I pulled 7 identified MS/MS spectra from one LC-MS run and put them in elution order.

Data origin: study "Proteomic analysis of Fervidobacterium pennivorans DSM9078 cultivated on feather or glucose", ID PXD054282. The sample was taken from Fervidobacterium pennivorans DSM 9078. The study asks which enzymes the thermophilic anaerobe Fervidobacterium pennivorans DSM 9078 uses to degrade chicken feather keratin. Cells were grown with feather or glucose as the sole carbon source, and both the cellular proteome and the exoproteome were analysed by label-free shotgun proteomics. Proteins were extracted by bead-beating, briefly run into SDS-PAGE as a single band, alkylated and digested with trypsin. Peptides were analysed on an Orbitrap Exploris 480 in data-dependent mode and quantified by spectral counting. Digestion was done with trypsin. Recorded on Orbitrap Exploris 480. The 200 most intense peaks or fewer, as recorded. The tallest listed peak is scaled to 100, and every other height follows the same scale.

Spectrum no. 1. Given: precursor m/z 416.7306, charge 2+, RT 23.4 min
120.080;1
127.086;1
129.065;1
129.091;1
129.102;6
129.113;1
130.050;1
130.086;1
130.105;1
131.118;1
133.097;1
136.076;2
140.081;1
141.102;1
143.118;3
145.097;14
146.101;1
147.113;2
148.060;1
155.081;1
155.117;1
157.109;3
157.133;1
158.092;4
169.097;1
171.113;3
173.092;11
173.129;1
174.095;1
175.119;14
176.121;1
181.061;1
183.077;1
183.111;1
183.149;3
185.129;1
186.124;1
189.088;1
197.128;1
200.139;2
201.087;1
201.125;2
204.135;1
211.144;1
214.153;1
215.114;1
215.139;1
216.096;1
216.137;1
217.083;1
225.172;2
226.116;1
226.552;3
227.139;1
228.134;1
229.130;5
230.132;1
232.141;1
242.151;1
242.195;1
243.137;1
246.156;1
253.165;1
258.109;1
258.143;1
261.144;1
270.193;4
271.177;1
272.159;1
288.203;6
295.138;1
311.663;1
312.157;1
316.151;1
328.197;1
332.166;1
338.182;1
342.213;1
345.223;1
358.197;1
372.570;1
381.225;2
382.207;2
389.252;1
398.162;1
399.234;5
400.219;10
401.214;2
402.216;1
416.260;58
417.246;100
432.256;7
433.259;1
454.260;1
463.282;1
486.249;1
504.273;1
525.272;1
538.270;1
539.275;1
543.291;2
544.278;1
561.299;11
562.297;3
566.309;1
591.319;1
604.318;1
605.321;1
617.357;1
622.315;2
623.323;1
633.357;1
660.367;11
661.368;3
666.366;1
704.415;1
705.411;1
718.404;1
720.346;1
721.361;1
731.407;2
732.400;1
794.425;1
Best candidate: TAVESLGR
Reliability: 0.99
Could also be: none
PTMs: none; Molecular formula: C34H61N11O13; Precursor mass error: +1.9 ppm; From protein: HEAT repeat-containing protein (Ferpe_1712, H9UE25); Location: 994-1001
Annotation: 129.113 [immonium R], 143.118 [int. AV-CO], 145.097 [a2+], 146.101 [a2+ M+1], 155.081 [b2-H2O+], 157.109 [y1-H2O+], 158.092 [y1-NH3+], 171.113 [int. AV], 173.092 [b2+], 173.129 [int. SL-CO], 174.095 [b2+ M+1], 175.119 [y1+], 176.121 [y1+ M+1], 183.111 [int. SL-H2O], 189.088 [int. ES-CO], 201.125 [int. SL], 215.114 [y2-NH3+], 217.083 [int. ES], 232.141 [y2+], 258.143 [int. SLG], 272.159 [b3+], 316.151 [int. VES], 328.197 [y3-NH3+], 345.223 [y3+], 432.256 [y4+], 433.259 [y4+ M+1], 543.291 [y5-H2O+], 544.278 [y5-NH3+], 561.299 [y5+], 562.297 [y5+ M+1], 660.367 [y6+], 661.368 [y6+ M+1], 731.407 [y7+]

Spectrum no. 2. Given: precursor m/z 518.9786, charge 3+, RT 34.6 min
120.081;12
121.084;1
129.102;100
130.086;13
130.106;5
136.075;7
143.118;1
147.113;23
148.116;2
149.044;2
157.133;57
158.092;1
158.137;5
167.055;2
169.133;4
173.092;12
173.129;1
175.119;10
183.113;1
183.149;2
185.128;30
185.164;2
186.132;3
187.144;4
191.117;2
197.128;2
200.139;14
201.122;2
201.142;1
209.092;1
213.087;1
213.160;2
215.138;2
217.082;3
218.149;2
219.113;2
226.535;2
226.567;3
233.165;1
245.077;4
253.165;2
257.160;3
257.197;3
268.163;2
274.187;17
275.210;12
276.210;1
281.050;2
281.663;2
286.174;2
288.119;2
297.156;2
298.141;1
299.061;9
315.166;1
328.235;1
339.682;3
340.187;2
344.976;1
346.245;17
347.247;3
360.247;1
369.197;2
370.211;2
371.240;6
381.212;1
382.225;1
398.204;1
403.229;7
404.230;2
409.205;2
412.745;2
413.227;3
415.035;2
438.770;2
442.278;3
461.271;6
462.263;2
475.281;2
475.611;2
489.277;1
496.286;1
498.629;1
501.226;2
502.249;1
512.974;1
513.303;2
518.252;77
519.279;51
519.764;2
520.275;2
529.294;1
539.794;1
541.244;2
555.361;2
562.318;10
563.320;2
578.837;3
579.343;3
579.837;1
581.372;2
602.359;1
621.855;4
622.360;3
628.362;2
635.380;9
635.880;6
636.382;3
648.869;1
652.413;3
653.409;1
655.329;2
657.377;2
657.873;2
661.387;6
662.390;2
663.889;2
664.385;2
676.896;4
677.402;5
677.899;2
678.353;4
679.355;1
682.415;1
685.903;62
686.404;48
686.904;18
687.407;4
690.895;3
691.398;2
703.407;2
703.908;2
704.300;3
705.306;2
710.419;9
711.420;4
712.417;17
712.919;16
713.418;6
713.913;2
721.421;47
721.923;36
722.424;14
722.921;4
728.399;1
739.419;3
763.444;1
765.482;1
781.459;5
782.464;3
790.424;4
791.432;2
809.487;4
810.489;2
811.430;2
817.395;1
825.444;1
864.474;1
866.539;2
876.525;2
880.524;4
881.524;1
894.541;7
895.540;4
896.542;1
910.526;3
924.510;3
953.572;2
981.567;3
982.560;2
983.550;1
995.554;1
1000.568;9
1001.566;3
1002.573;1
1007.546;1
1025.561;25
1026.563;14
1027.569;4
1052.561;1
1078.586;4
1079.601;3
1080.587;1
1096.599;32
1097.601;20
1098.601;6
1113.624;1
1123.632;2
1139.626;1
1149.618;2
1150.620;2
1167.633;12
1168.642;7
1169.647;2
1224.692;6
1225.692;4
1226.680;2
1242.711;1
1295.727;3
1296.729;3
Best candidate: LATLRPIEVTDAKK
Reliability: 0.99
Could also be: none
PTMs: none; Molecular formula: C69H123N19O21; Precursor mass error: -0.1 ppm; From protein: Acetyltransferase, ribosomal protein N-acetylase (Ferpe_1611, H9UDS7); Location: 7-20
Annotation: 129.102 [y1-H2O+], 130.086 [y1-NH3+], 130.106 [y1-H2O+ M+1], 147.113 [y1+], 148.116 [y1+ M+1], 157.133 [a2+], 158.137 [a2+ M+1], 173.092 [int. AT], 173.129 [int. VT-CO], 183.113 [int. VT-H2O], 185.128 [b2+], 186.132 [b2+ M+1], 187.144 [int. TL-CO], 197.128 [int. TL-H2O], 200.139 [int. AK], 201.122 [int. VT], 201.142 [int. AK M+1], 215.138 [int. TL], 217.082 [int. TD], 257.197 [y2-H2O+], 268.163 [b3-H2O+], 275.210 [y2+], 276.210 [y2+ M+1], 281.663 [y5++], 286.174 [b3+], 288.119 [int. TDA], 315.166 [int. DAK], 328.235 [y3-H2O+], 340.187 [int. PIE], 346.245 [y3+], 347.247 [y3+ M+1], 371.240 [int. TLR], 438.770 [b8-H2O++], 442.278 [int. ATLR], 461.271 [y4+], 496.286 [int. RPIE], 512.974 [precursor-H2O+++], 513.303 [precursor-NH3+++], 555.361 [b5+], 562.318 [y5+], 563.320 [y5+ M+1], 578.837 [y10++], 579.343 [y10++ M+1], 635.380 [y11++], 635.880 [y11++ M+1], 636.382 [y11++ M+2], 652.413 [b6+], 655.329 [int. PIEVTD], 661.387 [y6+], 662.390 [y6+ M+1], 676.896 [y12-H2O++], 677.402 [y12-H2O++ M+1], 677.899 [y12-H2O++ M+2], 685.903 [y12++], 686.404 [y12++ M+1], 686.904 [y12++ M+2], 687.407 [y12++ M+3], 712.417 [y13-H2O++], 712.919 [y13-H2O++ M+1], 713.418 [y13-H2O++ M+2], 713.913 [y13-H2O++ M+3], 721.421 [y13++], 721.923 [y13++ M+1], 722.424 [y13++ M+2], 722.921 [y13++ M+3], 790.424 [y7+], 791.432 [y7+ M+1], 876.525 [b8-H2O+], 894.541 [b8+], 895.540 [b8+ M+1], 896.542 [b8+ M+2], 1000.568 [y9+], 1001.566 [y9+ M+1], 1002.573 [y9+ M+2]

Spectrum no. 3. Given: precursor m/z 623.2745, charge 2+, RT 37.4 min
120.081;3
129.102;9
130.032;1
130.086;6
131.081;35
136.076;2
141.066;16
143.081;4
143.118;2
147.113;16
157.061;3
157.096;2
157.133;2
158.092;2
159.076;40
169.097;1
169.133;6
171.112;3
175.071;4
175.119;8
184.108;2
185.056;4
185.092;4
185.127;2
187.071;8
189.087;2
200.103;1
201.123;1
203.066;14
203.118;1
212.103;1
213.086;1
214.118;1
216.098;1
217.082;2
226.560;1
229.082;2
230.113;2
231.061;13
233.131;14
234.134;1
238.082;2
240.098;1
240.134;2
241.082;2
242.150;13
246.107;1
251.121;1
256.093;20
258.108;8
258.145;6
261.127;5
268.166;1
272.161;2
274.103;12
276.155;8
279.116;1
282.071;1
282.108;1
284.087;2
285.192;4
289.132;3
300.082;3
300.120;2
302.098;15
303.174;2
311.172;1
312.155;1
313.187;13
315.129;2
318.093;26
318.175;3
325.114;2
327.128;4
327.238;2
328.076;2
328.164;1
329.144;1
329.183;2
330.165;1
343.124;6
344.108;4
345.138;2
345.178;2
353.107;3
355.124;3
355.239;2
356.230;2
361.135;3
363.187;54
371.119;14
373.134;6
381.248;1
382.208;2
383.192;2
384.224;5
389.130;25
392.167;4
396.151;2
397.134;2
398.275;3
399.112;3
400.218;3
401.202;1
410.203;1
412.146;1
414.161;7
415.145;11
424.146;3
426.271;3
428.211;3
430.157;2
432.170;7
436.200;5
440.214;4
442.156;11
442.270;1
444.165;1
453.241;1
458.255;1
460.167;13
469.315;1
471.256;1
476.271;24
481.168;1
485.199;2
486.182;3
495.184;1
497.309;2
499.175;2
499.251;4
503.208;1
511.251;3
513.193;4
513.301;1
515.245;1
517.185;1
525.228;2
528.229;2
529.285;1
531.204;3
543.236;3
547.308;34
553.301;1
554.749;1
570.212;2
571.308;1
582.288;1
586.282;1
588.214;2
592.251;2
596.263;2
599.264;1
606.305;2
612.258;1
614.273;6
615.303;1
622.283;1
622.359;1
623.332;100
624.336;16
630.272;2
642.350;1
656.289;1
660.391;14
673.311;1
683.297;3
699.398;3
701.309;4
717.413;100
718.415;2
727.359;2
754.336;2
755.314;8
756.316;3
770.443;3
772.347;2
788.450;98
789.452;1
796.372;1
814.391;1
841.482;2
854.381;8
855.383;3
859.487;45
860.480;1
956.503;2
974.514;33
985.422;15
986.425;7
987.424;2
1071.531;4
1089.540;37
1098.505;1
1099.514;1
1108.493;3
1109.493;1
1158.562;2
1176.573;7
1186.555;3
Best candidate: M[+15.9949]IMVYC[+57.0215]EQR
Reliability: 0.90
Could also be: none
PTMs: oxidation on M1 and carbamidomethylation on C6; Molecular formula: C51H84N14O16S3; Precursor mass error: -0.6 ppm; From protein: Electron transfer flavoprotein, alpha subunit (Ferpe_1162, H9UCL8); Location: 1-9
Annotation: 136.076 [immonium Y], 158.092 [y1-NH3+], 175.119 [y1+], 233.131 [a2+], 234.134 [a2+ M+1], 261.127 [b2+], 303.174 [y2+], 392.167 [b3+], 592.251 [y4+], 614.273 [precursor-H2O++], 755.314 [y5+], 756.316 [y5+ M+1], 854.381 [y6+], 855.383 [y6+ M+1], 985.422 [y7+], 986.425 [y7+ M+1], 987.424 [y7+ M+2], 1098.505 [y8+], 1099.514 [y8+ M+1]

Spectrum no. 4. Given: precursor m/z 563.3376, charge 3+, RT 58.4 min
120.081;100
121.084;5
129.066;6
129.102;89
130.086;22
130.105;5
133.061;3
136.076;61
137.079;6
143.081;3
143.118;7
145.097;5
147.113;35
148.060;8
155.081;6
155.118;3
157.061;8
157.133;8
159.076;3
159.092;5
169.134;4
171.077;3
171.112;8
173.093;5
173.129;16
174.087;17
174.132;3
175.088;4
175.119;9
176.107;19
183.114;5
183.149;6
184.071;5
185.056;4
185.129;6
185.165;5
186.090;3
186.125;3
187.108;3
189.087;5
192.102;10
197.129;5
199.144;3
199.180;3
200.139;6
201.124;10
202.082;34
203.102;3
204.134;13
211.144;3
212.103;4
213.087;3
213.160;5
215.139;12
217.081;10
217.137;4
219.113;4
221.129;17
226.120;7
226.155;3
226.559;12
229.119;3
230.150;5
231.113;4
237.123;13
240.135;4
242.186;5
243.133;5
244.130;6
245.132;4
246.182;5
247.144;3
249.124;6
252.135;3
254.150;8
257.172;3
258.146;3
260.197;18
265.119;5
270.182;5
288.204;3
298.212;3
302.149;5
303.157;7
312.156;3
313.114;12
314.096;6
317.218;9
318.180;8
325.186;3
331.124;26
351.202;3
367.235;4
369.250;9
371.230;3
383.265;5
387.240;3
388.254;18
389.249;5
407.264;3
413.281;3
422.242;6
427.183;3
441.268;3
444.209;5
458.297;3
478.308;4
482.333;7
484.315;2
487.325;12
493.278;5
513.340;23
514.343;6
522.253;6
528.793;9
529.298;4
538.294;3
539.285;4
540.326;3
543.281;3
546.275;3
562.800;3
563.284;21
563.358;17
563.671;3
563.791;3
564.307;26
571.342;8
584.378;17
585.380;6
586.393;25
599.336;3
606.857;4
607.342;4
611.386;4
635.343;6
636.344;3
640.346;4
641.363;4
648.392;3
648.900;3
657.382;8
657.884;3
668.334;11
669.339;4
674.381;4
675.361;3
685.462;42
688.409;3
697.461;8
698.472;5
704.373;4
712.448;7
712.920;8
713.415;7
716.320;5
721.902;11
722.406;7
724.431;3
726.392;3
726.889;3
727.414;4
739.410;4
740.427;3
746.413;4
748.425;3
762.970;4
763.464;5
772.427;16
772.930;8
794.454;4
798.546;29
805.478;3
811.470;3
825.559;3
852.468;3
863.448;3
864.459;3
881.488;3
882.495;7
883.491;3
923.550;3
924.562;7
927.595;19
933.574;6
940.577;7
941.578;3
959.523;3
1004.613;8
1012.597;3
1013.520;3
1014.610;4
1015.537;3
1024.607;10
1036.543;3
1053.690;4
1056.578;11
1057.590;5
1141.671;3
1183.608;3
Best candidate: YTKEIIDKLAPGVLK
Reliability: 0.99
Could also be: none
PTMs: none; Molecular formula: C79H134N18O22; Precursor mass error: -0.6 ppm; From protein: ABC-type transport system, periplasmic component/surface lipoprotein (Ferpe_0004, H9U9H4); Location: 317-331
Annotation: 129.102 [y1-H2O+], 130.086 [y1-NH3+], 130.105 [y1-H2O+ M+1], 136.076 [immonium Y], 137.079 [immonium Y M+1], 147.113 [y1+], 226.120 [int. APG], 237.123 [a2+], 242.186 [y2-H2O+], 254.150 [int. PGV], 257.172 [y5++], 260.197 [y2+], 265.119 [b2+], 270.182 [int. GVL], 325.186 [int. APGV], 367.235 [int. PGVL], 371.230 [int. KEI], 413.281 [y8++], 484.315 [int. KEII], 513.340 [y5+], 514.343 [y5+ M+1], 522.253 [b4+], 584.378 [y6+], 585.380 [y6+ M+1], 607.342 [a5+], 635.343 [b5+], 636.344 [b5+ M+1], 697.461 [y7+], 712.448 [y13++], 748.425 [b6+], 762.970 [y14++], 825.559 [y8+], 863.448 [b7+], 923.550 [y9-NH3+], 940.577 [y9+], 941.578 [y9+ M+1]

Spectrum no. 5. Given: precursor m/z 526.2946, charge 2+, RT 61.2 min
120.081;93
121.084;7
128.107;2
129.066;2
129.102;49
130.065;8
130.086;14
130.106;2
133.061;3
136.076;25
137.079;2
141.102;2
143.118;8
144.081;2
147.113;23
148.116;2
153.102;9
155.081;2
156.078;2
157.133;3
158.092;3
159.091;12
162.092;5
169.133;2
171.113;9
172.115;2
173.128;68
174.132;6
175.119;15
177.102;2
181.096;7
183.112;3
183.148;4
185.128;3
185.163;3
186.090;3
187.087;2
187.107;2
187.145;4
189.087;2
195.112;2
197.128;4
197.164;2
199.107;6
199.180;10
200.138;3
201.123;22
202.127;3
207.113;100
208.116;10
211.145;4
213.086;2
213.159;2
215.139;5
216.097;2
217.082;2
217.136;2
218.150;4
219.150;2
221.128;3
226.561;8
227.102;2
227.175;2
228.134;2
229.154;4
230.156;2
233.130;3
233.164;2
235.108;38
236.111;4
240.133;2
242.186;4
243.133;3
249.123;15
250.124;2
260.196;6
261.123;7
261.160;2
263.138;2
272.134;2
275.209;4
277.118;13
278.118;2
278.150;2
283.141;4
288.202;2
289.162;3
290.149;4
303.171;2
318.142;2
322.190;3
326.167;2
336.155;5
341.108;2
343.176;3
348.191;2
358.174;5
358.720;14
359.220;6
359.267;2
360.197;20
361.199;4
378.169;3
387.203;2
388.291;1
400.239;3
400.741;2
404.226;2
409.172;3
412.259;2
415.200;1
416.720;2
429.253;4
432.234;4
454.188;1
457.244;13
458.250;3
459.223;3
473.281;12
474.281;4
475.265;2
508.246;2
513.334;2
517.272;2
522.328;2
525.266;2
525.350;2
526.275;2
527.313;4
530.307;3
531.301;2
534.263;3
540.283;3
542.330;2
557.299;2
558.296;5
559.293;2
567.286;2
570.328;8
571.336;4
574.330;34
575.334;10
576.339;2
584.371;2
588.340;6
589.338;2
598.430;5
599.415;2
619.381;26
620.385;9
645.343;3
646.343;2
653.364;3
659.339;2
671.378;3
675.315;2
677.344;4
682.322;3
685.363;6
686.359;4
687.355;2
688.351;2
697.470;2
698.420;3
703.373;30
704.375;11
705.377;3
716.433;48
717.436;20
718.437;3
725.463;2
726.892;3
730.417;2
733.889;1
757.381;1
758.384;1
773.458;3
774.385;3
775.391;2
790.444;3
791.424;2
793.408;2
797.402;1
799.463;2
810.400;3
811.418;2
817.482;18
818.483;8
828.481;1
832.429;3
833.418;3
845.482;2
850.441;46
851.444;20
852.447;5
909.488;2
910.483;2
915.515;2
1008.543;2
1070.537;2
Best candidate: SFTPPYVIK
Reliability: 0.99
Could also be: none
PTMs: none; Molecular formula: C52H78N10O13; Precursor mass error: -0.3 ppm; From protein: phosphoribosylamine--glycine ligase (Ferpe_1968, H9UES3); Location: 133-141
Annotation: 120.081 [immonium F], 121.084 [immonium F M+1], 129.102 [y1-H2O+], 130.086 [y1-NH3+], 130.106 [y1-H2O+ M+1], 136.076 [immonium Y], 137.079 [immonium Y M+1], 147.113 [y1+], 148.116 [y1+ M+1], 171.113 [int. TP-CO], 172.115 [int. TP-CO M+1], 181.096 [int. TP-H2O], 185.163 [int. VI-CO], 195.112 [int. PP], 199.107 [int. TP], 207.113 [a2+], 208.116 [a2+ M+1], 213.159 [int. VI], 221.128 [int. FT-CO], 233.130 [int. PY-CO], 235.108 [b2+], 236.111 [b2+ M+1], 242.186 [y2-H2O+], 249.123 [int. FT], 250.124 [int. FT M+1], 260.196 [y2+], 261.123 [int. PY], 263.138 [int. YV], 318.142 [b3-H2O+], 336.155 [b3+], 358.174 [int. PPY], 358.720 [y6++], 359.220 [y6++ M+1], 359.267 [y3+], 400.239 [y7-H2O++], 400.741 [y7-H2O++ M+1], 415.200 [b4-H2O+], 457.244 [int. PPYV], 458.250 [int. PPYV M+1], 459.223 [int. TPPY], 522.328 [y4+], 570.328 [int. PPYVI], 571.336 [int. PPYVI M+1], 619.381 [y5+], 620.385 [y5+ M+1], 675.315 [b6-H2O+], 716.433 [y6+], 717.436 [y6+ M+1], 718.437 [y6+ M+2], 774.385 [b7-H2O+], 775.391 [b7-H2O+ M+1], 799.463 [y7-H2O+], 817.482 [y7+], 818.483 [y7+ M+1]
Probably mixed in: SLFETIANR [z=2] - 175.119 [y1+], 201.123 [b2+], 289.162 [y2+], 348.191 [b3+], 360.197 [y3+], 473.281 [y4+], 574.330 [y5+], 703.373 [y6+], 850.441 [y7+]

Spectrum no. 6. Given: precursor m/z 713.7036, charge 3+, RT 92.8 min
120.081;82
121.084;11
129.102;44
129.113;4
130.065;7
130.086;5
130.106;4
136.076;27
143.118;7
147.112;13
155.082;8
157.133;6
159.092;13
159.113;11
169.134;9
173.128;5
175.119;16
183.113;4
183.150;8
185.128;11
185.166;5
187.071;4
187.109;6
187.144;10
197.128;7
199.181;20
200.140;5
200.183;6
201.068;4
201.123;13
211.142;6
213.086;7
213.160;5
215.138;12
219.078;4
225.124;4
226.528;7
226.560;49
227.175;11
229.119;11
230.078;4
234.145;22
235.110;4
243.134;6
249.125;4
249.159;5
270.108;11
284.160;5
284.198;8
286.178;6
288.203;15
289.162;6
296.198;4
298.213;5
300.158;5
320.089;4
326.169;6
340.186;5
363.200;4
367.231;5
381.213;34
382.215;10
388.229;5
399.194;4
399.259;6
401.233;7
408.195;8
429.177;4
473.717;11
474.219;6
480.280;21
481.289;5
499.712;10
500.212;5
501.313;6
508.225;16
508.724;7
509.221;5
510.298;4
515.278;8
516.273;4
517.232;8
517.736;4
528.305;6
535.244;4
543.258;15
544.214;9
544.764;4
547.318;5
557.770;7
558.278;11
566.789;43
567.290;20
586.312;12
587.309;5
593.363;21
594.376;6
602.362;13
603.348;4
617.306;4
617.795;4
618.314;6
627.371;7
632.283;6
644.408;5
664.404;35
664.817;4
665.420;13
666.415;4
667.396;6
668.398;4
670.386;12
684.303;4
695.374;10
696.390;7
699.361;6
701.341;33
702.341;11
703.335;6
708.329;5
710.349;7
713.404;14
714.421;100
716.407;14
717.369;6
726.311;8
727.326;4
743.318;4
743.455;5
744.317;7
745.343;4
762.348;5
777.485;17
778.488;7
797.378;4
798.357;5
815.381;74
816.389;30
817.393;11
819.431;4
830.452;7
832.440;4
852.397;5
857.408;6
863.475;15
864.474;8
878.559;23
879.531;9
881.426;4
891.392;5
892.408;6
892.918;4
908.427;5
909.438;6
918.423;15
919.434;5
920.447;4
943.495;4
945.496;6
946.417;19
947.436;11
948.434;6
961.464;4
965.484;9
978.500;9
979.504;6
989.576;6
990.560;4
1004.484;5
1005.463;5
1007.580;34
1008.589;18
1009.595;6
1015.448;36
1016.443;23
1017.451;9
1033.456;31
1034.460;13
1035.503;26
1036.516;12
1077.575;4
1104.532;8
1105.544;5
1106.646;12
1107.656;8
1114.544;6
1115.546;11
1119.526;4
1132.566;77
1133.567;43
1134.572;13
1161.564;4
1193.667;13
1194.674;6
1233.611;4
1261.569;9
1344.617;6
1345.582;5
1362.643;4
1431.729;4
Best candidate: RLMNADNMSVETLALVFSK
Reliability: 0.99
Could also be: none
PTMs: none; Molecular formula: C92H155N25O29S2; Precursor mass error: +1.2 ppm; From protein: Magnesium transporter MgtE intracellular domain-containing protein (Ferpe_0030, H9U9J9); Location: 163-181
Annotation: 120.081 [immonium F], 121.084 [immonium F M+1], 129.102 [y1-H2O+], 129.113 [a1+], 130.086 [y1-NH3+], 147.112 [y1+], 157.133 [int. LA-CO], 159.113 [int. SV-CO], 185.128 [int. LA], 185.166 [int. LV-CO], 187.071 [int. AD], 187.109 [int. SV], 187.144 [int. TL-CO], 197.128 [int. TL-H2O], 201.068 [int. MS-H2O], 201.123 [b3++], 213.160 [int. LV], 215.138 [int. TL], 219.078 [int. MS], 229.119 [int. VE], 230.078 [int. DN], 234.145 [y2+], 235.110 [int. FS], 284.198 [int. ALV], 286.178 [int. TLA], 298.213 [int. LAL], 363.200 [y3-H2O+], 381.213 [y3+], 382.215 [y3+ M+1], 399.194 [b7-H2O++], 399.259 [int. TLAL], 401.233 [b3+], 408.195 [b7++], 473.717 [b8++], 474.219 [b8++ M+1], 480.280 [y4+], 508.225 [b9-H2O++], 508.724 [b9-H2O++ M+1], 509.221 [b9-H2O++ M+2], 515.278 [b4+], 517.232 [b9++], 517.736 [b9++ M+1], 586.312 [b5+], 593.363 [y5+], 664.404 [y6+], 684.303 [b6-NH3+], 701.341 [b6+], 702.341 [b6+ M+1], 777.485 [y7+], 778.488 [y7+ M+1], 797.378 [b7-H2O+], 798.357 [b7-NH3+], 815.381 [b7+], 816.389 [b7+ M+1], 817.393 [b7+ M+2], 918.423 [a8+], 919.434 [a8+ M+1], 946.417 [b8+], 989.576 [y9-H2O+], 990.560 [y9-NH3+], 1005.463 [a9+], 1007.580 [y9+], 1008.589 [y9+ M+1], 1009.595 [y9+ M+2], 1015.448 [b9-H2O+], 1016.443 [b9-H2O+ M+1], 1017.451 [b9-H2O+ M+2], 1033.456 [b9+], 1034.460 [b9+ M+1], 1106.646 [y10+], 1107.656 [y10+ M+1], 1193.667 [y11+], 1194.674 [y11+ M+1], 1261.569 [b11+], 1344.617 [b12-H2O+], 1345.582 [b12-NH3+]
Probably mixed in: QLGM[+15.9949]DVTFVPGDFNTLVNR [z=3] - 175.119 [y1+], 289.162 [y2+], 388.229 [y3+], 501.313 [y4+], 602.362 [y5+], 716.407 [y6+], 863.475 [y7+], 978.500 [y8+], 1161.564 [b11+]

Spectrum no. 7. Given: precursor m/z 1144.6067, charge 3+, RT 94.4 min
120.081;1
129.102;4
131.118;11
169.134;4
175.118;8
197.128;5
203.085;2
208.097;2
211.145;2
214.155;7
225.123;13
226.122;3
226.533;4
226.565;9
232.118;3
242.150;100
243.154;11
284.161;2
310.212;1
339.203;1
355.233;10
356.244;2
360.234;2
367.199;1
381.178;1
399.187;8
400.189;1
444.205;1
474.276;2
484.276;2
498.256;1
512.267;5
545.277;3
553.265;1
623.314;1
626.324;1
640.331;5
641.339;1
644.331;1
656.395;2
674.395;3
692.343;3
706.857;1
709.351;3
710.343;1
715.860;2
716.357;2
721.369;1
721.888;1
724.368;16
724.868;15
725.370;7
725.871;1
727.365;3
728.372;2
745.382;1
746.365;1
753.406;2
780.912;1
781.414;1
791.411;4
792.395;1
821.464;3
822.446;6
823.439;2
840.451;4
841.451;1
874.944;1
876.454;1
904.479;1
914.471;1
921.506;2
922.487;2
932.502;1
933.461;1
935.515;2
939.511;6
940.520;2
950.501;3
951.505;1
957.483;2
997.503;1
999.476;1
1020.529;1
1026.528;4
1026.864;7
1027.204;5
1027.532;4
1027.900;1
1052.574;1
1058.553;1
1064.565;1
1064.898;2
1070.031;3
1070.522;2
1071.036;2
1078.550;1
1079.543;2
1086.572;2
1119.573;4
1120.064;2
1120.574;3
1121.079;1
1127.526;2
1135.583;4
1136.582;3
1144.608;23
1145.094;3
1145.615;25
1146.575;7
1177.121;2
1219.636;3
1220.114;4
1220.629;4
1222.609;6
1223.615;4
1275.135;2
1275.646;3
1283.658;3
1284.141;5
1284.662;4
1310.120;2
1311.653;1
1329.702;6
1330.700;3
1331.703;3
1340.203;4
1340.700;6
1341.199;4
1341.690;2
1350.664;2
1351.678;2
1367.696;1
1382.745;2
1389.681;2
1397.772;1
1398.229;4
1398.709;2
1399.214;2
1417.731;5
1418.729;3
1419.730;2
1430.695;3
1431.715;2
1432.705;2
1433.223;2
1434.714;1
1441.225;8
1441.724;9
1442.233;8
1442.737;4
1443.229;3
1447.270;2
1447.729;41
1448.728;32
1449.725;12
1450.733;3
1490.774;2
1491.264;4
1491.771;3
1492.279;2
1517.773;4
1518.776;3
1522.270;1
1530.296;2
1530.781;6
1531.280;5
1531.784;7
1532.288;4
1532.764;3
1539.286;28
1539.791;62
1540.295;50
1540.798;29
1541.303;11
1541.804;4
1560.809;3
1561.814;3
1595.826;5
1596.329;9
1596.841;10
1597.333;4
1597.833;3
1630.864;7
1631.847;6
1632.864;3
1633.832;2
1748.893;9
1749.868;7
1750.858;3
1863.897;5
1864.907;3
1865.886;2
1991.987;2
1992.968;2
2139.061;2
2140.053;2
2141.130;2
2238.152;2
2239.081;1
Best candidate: IQIPVSDIQSIVFKDGMIPQSGQEFSLNGKR
Reliability: 0.99
Could also be: none
PTMs: none; Molecular formula: C152H247N41O47S; Precursor mass error: +1.9 ppm; From protein: PDZ domain-containing protein (Ferpe_0387, H9UAI4); Location: 56-86
Annotation: 120.081 [immonium F], 169.134 [int. PV-CO], 175.118 [y1+], 197.128 [int. PV], 211.145 [int. IP], 214.155 [a2+], 225.123 [b2-NH3+], 242.150 [b2+], 243.154 [b2+ M+1], 284.161 [int. PVS], 310.212 [int. IPV], 339.203 [int. QIP], 355.233 [b3+], 360.234 [y3+], 399.187 [int. PVSD], 400.189 [int. PVSD M+1], 444.205 [int. SDIQ], 474.276 [y4+], 512.267 [int. PVSDI], 640.331 [int. PVSDIQ], 641.339 [int. PVSDIQ M+1], 674.395 [y6+], 715.860 [y13-NH3++], 716.357 [y13-NH3++ M+1], 724.368 [y13++], 724.868 [y13++ M+1], 725.370 [y13++ M+2], 725.871 [y13++ M+3], 753.406 [b7+], 780.912 [y14++], 781.414 [y14++ M+1], 821.464 [y7+], 874.944 [y16++], 932.502 [y8-H2O+], 950.501 [y8+], 951.505 [y8+ M+1], 1026.528 [y28+++], 1026.864 [y28+++ M+1], 1027.204 [y28+++ M+2], 1027.532 [y28+++ M+3], 1064.565 [b10-NH3+], 1070.031 [y19++], 1078.550 [y9+], 1119.573 [y20++], 1135.583 [y10+], 1136.582 [y10+ M+1], 1144.608 [precursor+++], 1219.636 [y22++], 1222.609 [y11+], 1223.615 [y11+ M+1], 1275.135 [y23-NH3++], 1275.646 [y23-NH3++ M+1], 1283.658 [y23++], 1340.203 [y24++], 1340.700 [y24++ M+1], 1341.199 [y24++ M+2], 1341.690 [y24++ M+3], 1350.664 [y12+], 1351.678 [y12+ M+1], 1430.695 [y13-NH3+], 1432.705 [y26-NH3++], 1441.225 [y26++], 1441.724 [y26++ M+1], 1442.233 [y26++ M+2], 1442.737 [y26++ M+3], 1447.729 [y13+], 1448.728 [y13+ M+1], 1449.725 [y13+ M+2], 1450.733 [y13+ M+3], 1490.774 [y27++], 1491.264 [y27++ M+1], 1491.771 [y27++ M+2], 1492.279 [y27++ M+3], 1530.296 [y28-H2O++], 1530.781 [y28-NH3++], 1531.280 [y28-NH3++ M+1], 1531.784 [y28-NH3++ M+2], 1532.288 [y28-NH3++ M+3], 1539.286 [y28++], 1539.791 [y28++ M+1], 1540.295 [y28++ M+2], 1540.798 [y28++ M+3], 1560.809 [y14+], 1561.814 [y14+ M+1], 1595.826 [y29++], 1596.329 [y29++ M+1], 1596.841 [y29++ M+2], 1597.333 [y29++ M+3], 1748.893 [y16+], 1863.897 [y17+], 1864.907 [y17+ M+1], 1991.987 [y18+], 2139.061 [y19+], 2140.053 [y19+ M+1], 2238.152 [y20+]